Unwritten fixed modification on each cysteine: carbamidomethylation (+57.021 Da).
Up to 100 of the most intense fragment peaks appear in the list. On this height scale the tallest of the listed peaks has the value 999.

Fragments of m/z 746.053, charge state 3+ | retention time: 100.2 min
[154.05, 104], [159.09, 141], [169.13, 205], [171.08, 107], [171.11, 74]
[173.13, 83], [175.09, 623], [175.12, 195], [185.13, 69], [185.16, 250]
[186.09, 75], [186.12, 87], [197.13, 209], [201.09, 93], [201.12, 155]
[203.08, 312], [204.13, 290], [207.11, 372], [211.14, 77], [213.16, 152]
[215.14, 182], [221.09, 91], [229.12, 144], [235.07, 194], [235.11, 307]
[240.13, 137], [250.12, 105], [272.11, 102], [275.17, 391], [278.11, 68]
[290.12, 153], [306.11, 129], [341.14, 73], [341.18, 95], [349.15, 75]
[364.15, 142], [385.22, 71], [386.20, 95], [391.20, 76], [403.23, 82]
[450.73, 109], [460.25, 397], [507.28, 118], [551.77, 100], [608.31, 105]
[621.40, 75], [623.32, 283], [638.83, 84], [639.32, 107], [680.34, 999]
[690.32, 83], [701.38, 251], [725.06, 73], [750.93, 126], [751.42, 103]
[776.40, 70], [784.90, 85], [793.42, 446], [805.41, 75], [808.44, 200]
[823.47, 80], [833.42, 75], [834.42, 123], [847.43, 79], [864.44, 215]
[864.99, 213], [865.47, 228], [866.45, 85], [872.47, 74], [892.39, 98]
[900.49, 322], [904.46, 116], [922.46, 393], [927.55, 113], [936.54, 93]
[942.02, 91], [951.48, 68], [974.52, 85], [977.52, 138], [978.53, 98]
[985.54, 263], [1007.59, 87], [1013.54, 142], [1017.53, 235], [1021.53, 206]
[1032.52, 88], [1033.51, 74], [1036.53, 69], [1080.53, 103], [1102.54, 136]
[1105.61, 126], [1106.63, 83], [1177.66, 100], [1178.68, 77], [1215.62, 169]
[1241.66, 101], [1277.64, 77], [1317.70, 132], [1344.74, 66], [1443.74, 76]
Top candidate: AMSM[+15.9949]AIDRPLLVEIGYGQAGK
Match probability: 0.99
Other possibilities: nothing close
Share of listed intensity explained: 58%
Bonds covered: 17 of 20
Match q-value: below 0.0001
Protein match: Peptide/opine/nickel uptake family ABC transporter, periplasmic substrate-binding protein (SPO2814, Q5LPN4)
Species: Ruegeria pomeroyi
Order not shown by the fragments: A1-M2, P9-L10, G20-K21
Fragment assignments:
171.11 → int. IG
175.09 → a2
185.13 → int. AI
185.16 → int. LV-CO
186.09 → int. GQ
186.12 → y2-H2O
201.12 → int. ID-CO
203.08 → b2
204.13 → y2
211.14 → int. PL
213.16 → int. LV
221.09 → int. GY
229.12 → int. ID
235.07 → int. SM[+15.9949]
272.11 → b3-H2O
275.17 → y3
278.11 → int. GYG
290.12 → b3
306.11 → int. SM[+15.9949]A
349.15 → int. YGQ
385.22 → y4-H2O
386.20 → y4-NH3
391.20 → int. IGYG
403.23 → y4
460.25 → y5
551.77 → b10^2+
608.31 → b11^2+
623.32 → y6
680.34 → y7
750.93 → y14^2+
776.40 → y8-NH3
793.42 → y8
808.44 → y15^2+
864.99 → y16^2+
892.39 → b8
900.49 → y17^2+
904.46 → y9-H2O
922.46 → y9
985.54 → y19-CH4SO^2+
1017.53 → y19^2+
1021.53 → y10
1036.53 → b20-H2O^2+
1102.54 → b10
1215.62 → b11
1344.74 → y13
1443.74 → b13
Likely also present: YAEIFEANRPMLSHPDKIYPGQMLR (4+), giving y1 175.12, b2 235.11, b3 364.15, y6 701.38, y7 864.44, y9 1105.61, y11 1317.70

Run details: The study's record names Alteromonas macleodii and Ruegeria pomeroyi DSS-3. Experimental condition: strain: DSS-3; material: cells; medium: glucose + acetate. Proteolysis was carried out with trypsin. Acquisition was done on Orbitrap Fusion.